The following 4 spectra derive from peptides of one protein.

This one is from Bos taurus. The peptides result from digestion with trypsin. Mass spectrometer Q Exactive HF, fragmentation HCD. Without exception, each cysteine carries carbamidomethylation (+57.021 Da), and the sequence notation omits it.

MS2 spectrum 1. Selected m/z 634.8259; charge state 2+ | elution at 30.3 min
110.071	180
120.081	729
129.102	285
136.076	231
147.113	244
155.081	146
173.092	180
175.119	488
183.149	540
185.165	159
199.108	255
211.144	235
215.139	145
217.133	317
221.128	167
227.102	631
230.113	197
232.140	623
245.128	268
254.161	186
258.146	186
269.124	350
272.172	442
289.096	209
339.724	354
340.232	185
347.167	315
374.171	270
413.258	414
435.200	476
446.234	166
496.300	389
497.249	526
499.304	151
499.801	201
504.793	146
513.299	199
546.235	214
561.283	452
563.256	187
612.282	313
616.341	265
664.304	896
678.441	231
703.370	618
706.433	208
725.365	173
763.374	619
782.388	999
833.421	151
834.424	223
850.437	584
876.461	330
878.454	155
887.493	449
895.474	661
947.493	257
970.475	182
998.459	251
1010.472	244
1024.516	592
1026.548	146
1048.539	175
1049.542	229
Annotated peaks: 110.071 is imm. H; 120.081 is imm. F; 175.119 is y1; 217.133 is a2; 245.128 is b2; 374.171 is b3; 561.283 is y10^2+; 612.282 is y5; 725.365 is y6; 782.388 is y7; 878.454 is y8-17; 895.474 is y8; 1024.516 is y9
Shortlist:
1. FPELGLDGHQR, probability 99%
Looks chimeric with: RPNKPLFTALVTQCQK [z=3] - 147.113 is y1; 254.161 is b2; 435.200 is y3; 496.300 is b4; 563.256 is y4; 664.304 is y5; 706.433 is b6; 763.374 is y6; 876.461 is y7; 947.493 is y8; 1048.539 is y9

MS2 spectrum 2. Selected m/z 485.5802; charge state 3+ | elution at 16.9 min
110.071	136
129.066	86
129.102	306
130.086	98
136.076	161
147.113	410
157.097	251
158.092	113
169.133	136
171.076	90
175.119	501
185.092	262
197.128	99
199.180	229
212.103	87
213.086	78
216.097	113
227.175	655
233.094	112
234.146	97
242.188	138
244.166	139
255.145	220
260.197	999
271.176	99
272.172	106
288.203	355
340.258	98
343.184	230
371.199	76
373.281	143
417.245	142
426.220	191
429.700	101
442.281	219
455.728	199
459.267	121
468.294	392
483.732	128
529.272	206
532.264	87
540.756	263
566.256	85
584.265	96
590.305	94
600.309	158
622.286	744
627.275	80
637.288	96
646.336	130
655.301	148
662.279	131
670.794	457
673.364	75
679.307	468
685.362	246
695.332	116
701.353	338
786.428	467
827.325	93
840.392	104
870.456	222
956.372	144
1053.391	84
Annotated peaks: 110.071 is imm. H; 129.102 is y1-18; 130.086 is y1-17; 147.113 is y1; 185.092 is a2; 213.086 is b2; 234.146 is y2; 371.199 is y3; 529.272 is y5; 566.256 is b7-18; 584.265 is b7; 600.309 is y6; 637.288 is b8-18; 655.301 is b8; 701.353 is y7
Shortlist:
1. DPGGVGTAVTAASHSK, probability 99%

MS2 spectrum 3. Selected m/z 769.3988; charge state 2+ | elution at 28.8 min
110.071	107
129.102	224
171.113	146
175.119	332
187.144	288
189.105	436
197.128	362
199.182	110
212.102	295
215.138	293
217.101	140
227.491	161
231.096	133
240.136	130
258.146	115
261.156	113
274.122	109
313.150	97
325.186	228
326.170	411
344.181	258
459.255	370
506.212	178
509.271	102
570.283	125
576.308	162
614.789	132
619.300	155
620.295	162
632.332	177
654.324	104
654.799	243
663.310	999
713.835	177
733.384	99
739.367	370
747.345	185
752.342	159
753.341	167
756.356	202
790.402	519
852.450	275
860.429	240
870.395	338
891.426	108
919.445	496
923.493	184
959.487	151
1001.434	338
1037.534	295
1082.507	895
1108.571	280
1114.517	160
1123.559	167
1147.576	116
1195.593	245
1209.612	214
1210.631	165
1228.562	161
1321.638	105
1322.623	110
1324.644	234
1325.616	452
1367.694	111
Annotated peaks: 171.113 is b2; 175.119 is y1; 240.136 is b3-18; 258.146 is b3; 576.308 is y5; 739.367 is y6; 852.450 is y7; 923.493 is y8; 1037.534 is y9; 1108.571 is y10; 1209.612 is y11; 1367.694 is y13
Shortlist:
1. VASATANALYSSNLR, probability 99%

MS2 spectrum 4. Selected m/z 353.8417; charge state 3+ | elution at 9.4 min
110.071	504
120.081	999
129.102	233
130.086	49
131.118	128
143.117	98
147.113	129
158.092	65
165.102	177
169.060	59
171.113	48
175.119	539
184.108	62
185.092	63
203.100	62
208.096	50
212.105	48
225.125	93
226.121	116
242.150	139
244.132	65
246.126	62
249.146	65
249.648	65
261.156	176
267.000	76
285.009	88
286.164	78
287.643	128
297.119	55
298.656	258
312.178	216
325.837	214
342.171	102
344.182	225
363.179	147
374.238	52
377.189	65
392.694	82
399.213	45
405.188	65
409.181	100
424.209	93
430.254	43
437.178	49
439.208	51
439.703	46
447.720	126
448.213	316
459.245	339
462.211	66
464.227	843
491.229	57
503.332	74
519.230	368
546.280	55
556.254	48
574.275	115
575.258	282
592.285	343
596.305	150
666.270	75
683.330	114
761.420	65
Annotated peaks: 110.071 is imm. H; 120.081 is imm. F; 158.092 is y1-17; 175.119 is y1; 298.656 is y4^2+; 312.178 is y2; 342.171 is y5^2+; 392.694 is y6^2+; 447.720 is y7-18^2+; 448.213 is y7-17^2+; 459.245 is y3; 596.305 is y4; 683.330 is y5
Shortlist:
1. FQTSHFHR, probability 99%

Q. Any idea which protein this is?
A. Family with sequence similarity 83 member H (FAM83H, A0A3Q1M4P9).

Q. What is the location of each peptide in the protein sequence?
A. FQTSHFHR (635-642), FPELGLDGHQR (689-699), DPGGVGTAVTAASHSK (941-956), VASATANALYSSNLR (1216-1230).

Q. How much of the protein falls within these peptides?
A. 4% coverage, from 50 of 1372 residues.